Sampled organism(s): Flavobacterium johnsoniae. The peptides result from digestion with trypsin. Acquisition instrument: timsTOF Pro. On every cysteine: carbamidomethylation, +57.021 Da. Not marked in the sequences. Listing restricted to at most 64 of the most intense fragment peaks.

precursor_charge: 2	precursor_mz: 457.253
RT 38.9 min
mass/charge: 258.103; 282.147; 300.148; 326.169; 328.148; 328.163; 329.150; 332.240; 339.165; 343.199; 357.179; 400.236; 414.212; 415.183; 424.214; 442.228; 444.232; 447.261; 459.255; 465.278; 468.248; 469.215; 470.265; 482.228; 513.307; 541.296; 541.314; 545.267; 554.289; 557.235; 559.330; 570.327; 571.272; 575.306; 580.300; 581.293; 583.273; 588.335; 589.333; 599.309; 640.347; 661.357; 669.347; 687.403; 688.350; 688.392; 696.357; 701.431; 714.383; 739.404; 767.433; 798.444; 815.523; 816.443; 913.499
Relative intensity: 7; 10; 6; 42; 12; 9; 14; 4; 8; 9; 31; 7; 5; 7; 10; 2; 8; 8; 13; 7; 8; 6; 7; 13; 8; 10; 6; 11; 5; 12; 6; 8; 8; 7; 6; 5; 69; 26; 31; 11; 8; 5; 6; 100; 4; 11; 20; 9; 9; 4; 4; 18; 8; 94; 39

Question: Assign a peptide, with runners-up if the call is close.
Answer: PEVAADLAK
Confidence: confident
Other possibilities: none

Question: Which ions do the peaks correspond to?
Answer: 687.403 -> y7, 816.443 -> y8, 583.273 -> b6, 326.169 -> b3, 913.499 -> precursor, 357.179 -> int VAAD, 588.335 -> y6, 696.357 -> b7, 798.444 -> y8-H2O, 468.248 -> b5, 570.327 -> y6-H2O

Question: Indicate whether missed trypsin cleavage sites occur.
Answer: None.